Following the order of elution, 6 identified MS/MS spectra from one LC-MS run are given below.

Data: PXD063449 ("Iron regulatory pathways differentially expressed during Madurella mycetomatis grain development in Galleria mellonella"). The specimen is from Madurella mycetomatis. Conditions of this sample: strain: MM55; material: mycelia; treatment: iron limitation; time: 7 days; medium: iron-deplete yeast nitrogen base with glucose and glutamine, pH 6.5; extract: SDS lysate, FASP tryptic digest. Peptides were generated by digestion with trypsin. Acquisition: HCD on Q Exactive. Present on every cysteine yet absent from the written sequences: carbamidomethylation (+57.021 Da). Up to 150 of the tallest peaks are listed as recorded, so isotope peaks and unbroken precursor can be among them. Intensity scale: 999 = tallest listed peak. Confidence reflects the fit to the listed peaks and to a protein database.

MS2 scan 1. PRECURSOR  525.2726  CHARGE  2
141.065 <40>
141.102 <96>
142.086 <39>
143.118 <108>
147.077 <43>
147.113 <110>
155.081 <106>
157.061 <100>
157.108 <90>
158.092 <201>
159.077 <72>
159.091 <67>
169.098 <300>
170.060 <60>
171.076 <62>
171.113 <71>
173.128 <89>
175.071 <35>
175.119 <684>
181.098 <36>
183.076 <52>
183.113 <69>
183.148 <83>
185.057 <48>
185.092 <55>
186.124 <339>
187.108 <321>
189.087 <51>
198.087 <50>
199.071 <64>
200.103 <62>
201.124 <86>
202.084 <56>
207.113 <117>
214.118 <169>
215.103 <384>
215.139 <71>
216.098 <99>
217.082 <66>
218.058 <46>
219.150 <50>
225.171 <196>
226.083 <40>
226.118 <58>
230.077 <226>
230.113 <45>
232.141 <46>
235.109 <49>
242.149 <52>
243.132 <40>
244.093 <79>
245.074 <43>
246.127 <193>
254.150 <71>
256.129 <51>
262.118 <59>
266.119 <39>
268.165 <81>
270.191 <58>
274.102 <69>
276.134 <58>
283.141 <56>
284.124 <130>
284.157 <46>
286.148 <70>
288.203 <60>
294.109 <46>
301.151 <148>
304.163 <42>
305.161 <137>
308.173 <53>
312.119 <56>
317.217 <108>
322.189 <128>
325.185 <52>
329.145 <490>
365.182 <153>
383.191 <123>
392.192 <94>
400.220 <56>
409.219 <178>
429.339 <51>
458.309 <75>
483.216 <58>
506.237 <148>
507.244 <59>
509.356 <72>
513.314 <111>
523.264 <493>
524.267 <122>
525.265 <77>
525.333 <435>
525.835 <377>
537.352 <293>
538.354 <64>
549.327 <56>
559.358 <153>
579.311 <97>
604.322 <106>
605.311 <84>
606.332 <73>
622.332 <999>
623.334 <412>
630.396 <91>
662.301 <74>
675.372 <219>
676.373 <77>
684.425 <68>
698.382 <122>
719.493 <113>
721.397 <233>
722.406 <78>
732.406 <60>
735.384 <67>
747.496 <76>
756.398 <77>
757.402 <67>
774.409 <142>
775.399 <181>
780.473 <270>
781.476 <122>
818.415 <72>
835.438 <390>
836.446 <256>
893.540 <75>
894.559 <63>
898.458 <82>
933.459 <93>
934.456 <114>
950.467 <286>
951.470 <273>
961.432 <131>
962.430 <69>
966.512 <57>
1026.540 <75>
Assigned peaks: y1-H2O (157.108); y1-NH3 (158.092); y1 (175.119); internal NV-CO (186.124); a2 (187.108); internal NS (202.084); internal SF-CO (207.113); internal NV (214.118); b2 (215.103); internal N[Deamidated]N (230.077); internal SF (235.109); a3 (301.151); y2-NH3 (305.161); b3-NH3 (312.119); y2 (322.189); b3 (329.145); y3-NH3 (392.192); internal VVNS (400.220); y3 (409.219); y4-NH3 (506.237); y4-NH3 M+1 (507.244); y4 (523.264); y4 M+1 (524.267); y4 M+2 (525.265); y5-H2O (604.322); y5-NH3 (605.311); y5 (622.332); y5 M+1 (623.334); y6 (721.397); y6 M+1 (722.406); y7-NH3 (818.415); y7 (835.438); y7 M+1 (836.446); y8 (950.467); y8 M+1 (951.470)
Rank 1: VN[Deamidated]NVVNSFR, probability 98%
Formula: C45H72N14O15
Monoisotopic mass: 1048.5302 Da
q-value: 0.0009
Residues whose order the peaks leave open: none

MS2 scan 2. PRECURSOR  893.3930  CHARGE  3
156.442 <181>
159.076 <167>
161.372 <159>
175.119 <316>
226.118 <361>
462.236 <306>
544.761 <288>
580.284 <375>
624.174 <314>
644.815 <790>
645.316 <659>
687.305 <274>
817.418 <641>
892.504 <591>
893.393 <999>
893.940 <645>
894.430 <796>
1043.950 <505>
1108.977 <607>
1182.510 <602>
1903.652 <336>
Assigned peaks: a2 (159.076); y1 (175.119); b4 (462.236); y13^2 (644.815); y13^2 M+1 (645.316); y9 (817.418); y19^2 (1043.950)
Rank 1: ADKFEEYDEFDEGERPAASASASR via the M+1 peak, probability 90%
Formula: C113H165N31O45
Monoisotopic mass: 2676.1576 Da
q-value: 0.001
Residues whose order the peaks leave open: A1-F4, E6-D11, E12-R15, P16-S23

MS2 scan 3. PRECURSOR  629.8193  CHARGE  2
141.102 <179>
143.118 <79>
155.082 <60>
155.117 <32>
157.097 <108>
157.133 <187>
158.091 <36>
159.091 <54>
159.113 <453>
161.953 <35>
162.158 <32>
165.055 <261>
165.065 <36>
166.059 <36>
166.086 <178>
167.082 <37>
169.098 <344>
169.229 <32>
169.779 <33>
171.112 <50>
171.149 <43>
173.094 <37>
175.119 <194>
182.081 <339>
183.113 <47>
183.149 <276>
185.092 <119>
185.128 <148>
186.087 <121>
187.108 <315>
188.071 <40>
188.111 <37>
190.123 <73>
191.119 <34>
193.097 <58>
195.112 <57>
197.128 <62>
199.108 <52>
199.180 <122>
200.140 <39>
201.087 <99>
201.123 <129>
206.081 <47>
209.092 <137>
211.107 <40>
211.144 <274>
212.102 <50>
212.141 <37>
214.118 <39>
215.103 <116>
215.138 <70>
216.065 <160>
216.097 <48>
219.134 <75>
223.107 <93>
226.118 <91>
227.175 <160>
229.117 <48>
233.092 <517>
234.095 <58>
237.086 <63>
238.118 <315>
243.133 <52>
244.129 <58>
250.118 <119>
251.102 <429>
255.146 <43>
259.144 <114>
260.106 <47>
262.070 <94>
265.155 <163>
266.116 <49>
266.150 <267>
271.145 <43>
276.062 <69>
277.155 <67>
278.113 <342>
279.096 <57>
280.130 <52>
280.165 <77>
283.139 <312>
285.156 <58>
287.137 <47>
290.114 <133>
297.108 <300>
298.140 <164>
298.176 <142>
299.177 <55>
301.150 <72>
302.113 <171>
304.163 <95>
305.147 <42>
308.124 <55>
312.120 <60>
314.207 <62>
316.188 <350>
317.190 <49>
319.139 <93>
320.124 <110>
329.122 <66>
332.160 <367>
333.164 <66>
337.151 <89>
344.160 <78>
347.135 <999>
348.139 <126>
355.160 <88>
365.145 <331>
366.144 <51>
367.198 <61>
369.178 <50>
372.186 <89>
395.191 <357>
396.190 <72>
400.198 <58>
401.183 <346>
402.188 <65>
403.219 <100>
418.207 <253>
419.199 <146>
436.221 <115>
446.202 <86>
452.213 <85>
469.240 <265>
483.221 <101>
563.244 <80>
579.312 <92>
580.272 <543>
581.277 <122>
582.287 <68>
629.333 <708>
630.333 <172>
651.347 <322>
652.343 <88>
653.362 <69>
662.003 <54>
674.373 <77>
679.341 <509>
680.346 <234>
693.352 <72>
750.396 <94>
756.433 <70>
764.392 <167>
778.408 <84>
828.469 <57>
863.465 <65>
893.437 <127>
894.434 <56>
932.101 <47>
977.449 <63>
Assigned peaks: a2 (157.133); y1 (182.081); b2 (185.128); y2-H2O (279.096); y2 (297.108); b6 (579.312); b8 (764.392); b9 (863.465); y9 (977.449)
Rank 1: IAPPAEGQVVDY, probability 90%
Formula: C57H87N13O19
Monoisotopic mass: 1257.6241 Da
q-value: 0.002
Residues whose order the peaks leave open: I1-A2, P4-E6, G7-Q8

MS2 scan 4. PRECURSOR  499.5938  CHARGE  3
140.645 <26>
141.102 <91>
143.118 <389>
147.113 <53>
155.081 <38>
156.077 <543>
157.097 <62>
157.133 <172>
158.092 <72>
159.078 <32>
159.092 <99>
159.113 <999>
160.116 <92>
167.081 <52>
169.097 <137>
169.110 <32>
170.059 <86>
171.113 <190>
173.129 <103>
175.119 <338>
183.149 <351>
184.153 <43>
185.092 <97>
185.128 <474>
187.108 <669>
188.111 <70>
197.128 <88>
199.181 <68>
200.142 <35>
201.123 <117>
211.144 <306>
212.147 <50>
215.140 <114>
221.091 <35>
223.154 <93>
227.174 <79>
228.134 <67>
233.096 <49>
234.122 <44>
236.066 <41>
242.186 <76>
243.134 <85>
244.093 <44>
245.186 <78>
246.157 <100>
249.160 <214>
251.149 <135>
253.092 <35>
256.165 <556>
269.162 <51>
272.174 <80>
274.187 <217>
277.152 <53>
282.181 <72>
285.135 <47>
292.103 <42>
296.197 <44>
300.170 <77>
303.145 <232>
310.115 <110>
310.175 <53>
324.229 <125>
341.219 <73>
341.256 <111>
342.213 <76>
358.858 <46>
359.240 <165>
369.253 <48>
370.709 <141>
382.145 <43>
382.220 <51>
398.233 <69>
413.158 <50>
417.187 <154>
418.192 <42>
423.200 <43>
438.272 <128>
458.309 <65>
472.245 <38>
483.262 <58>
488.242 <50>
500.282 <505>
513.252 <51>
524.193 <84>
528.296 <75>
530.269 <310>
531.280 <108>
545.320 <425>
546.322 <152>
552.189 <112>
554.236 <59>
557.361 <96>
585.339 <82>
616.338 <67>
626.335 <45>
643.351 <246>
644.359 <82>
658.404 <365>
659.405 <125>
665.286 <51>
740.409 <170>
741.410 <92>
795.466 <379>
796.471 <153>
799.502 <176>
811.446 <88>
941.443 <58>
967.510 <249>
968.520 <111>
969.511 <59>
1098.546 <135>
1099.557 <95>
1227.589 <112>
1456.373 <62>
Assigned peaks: b2 (157.097); y1-NH3 (158.092); W immonium (159.092); y1 (175.119); a3 (242.186); y2 (246.157); internal GDH (310.115); y3-NH3 (342.213); y3 (359.240); y6^2 (398.233); internal GDHL (423.200); y4-NH3 (528.296); b5 (530.269); y4 (545.320); y4 M+1 (546.322); y5 (658.404); y5 M+1 (659.405); y6 (795.466); y6 M+1 (796.471); y8 (967.510); y8 M+1 (968.520); y9 (1098.546); y9 M+1 (1099.557); y10 (1227.589)
Rank 1: VGIEMGDHLWIAR, probability 99%
Formula: C67H105N19O18S
Monoisotopic mass: 1495.7606 Da
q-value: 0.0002
Residues whose order the peaks leave open: V1-G2, G6-D7

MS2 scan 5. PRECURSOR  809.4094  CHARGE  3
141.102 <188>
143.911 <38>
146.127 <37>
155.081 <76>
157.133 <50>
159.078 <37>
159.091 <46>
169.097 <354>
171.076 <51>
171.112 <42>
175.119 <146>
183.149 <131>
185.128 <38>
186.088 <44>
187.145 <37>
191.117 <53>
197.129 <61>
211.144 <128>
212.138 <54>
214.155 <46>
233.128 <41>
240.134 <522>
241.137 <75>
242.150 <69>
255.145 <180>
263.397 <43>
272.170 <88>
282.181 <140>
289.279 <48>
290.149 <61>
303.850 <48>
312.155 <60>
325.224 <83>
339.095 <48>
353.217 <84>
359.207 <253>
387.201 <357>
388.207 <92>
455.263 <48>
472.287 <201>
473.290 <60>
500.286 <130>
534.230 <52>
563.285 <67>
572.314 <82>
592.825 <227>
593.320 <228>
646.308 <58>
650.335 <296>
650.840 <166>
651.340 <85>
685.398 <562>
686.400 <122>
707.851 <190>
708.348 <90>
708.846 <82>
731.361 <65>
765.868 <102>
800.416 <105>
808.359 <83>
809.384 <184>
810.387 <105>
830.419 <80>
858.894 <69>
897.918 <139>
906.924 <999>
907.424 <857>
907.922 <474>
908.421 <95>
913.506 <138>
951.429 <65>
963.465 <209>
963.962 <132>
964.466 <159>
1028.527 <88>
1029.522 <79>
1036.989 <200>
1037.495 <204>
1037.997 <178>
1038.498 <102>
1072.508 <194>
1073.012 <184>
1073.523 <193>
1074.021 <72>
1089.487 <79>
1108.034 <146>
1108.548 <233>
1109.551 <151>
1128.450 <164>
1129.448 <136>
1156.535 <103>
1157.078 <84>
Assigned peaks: internal PA-CO (141.102); internal PG (155.081); internal PA (169.097); y1 (175.119); a2 (183.149); b2 (211.144); internal PAA (240.134); internal PAA M+1 (241.137); y2-NH3 (255.145); y2 (272.170); b3 (282.181); internal AAF (290.149); a4 (325.224); b4 (353.217); internal PAAF (387.201); internal PAAF M+1 (388.207); b5 (500.286); y5 (572.314); y10^2 (592.825); y11^2 (650.335); y11^2 M+1 (650.840); y11^2 M+2 (651.340); y6 (685.398); y6 M+1 (686.400); y12^2 (707.851); y12^2 M+1 (708.348); y12^2 M+2 (708.846); y7 (800.416); y16-H2O^2 (897.918); y16^2 (906.924); y16^2 M+1 (907.424); y16^2 M+2 (907.922); y16^2 M+3 (908.421); y8 (913.506); y17^2 (963.465); y17^2 M+1 (963.962); y17^2 M+2 (964.466); y9 (1028.527); y9 M+1 (1029.522); y18^2 (1036.989); y18^2 M+1 (1037.495); y18^2 M+2 (1037.997); y18^2 M+3 (1038.498); y19^2 (1072.508); y19^2 M+1 (1073.012); y19^2 M+2 (1073.523); y19^2 M+3 (1074.021); y20^2 (1108.034); b11-H2O (1108.548); b11-H2O M+1 (1109.551)
Rank 1: IPAAFLPGEDDDRDIDLTAQPR via the M+1 peak, probability 99%
Formula: C105H165N29O37
Monoisotopic mass: 2424.1921 Da
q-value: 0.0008
Residues whose order the peaks leave open: I1-P2, P7-D10, T18-Q20

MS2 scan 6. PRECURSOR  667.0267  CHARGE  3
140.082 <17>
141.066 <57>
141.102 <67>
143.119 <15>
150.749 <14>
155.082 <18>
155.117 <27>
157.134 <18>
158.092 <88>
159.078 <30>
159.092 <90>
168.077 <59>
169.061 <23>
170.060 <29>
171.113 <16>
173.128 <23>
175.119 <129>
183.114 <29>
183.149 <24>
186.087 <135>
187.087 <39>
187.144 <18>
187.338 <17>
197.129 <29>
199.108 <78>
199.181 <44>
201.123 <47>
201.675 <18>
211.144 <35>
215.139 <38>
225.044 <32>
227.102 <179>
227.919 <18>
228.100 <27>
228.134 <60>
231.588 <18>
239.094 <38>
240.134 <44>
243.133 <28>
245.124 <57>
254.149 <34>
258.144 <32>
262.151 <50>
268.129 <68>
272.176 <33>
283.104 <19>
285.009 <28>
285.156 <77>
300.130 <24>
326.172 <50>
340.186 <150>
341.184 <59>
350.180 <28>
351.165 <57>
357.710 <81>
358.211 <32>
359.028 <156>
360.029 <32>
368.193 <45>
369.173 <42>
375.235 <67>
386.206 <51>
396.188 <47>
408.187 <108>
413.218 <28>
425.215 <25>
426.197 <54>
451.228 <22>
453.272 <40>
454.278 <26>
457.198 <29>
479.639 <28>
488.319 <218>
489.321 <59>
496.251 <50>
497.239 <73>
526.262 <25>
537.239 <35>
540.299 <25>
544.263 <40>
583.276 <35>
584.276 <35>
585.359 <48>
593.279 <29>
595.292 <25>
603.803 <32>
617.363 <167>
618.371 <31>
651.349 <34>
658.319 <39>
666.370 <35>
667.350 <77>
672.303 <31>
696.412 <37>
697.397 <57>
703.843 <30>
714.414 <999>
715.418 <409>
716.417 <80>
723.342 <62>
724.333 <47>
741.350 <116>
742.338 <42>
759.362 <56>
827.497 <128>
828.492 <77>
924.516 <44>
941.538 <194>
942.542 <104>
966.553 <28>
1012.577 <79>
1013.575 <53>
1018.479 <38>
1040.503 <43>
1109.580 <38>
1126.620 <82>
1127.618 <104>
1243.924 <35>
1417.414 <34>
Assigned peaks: internal TG-H2O (141.066); a2 (158.092); internal TG (159.078); b2-H2O (168.077); b2-NH3 (169.061); internal VT-CO (173.128); y1 (175.119); internal VT-H2O (183.114); internal LP-CO (183.149); b2 (186.087); internal TL-CO (187.144); internal TL-H2O (197.129); internal PE-CO (199.108); internal VT (201.123); internal LP (211.144); internal TL (215.139); internal PE (227.102); internal LN (228.134); internal GVT-H2O (240.134); internal EL (243.133); y2-NH3 (245.124); internal GVT (258.144); y2 (262.151); b3-NH3 (268.129); b3 (285.156); internal NAN (300.130); internal LPE (340.186); y6^2 (357.710); a4 (358.211); b4-H2O (368.193); b4-NH3 (369.173); y3 (375.235); b4 (386.206); b5-H2O (425.215); b5-NH3 (426.197); internal LPEL (453.272); y4 (488.319); y4 M+1 (489.321); b6-H2O (496.251); b6-NH3 (497.239); internal PELLS (540.299); y5 (617.363); y5 M+1 (618.371); b8 (658.319); y6 (714.414); y6 M+1 (715.418); y6 M+2 (716.417); b9-H2O (741.350); b9-NH3 (742.338); b9 (759.362); y7 (827.497); y7 M+1 (828.492); y8-NH3 (924.516); y8 (941.538); y8 M+1 (942.542); y9 (1012.577); y9 M+1 (1013.575); b12-NH3 (1040.503); y10 (1126.620); y10 M+1 (1127.618)
Rank 1: QGVTGASGTLNANLPELLSR via the M+1 peak, probability 99%
Formula: C84H144N26O30
Monoisotopic mass: 1997.0542 Da
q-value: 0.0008
Residues whose order the peaks leave open: Q1-G2, G5-G8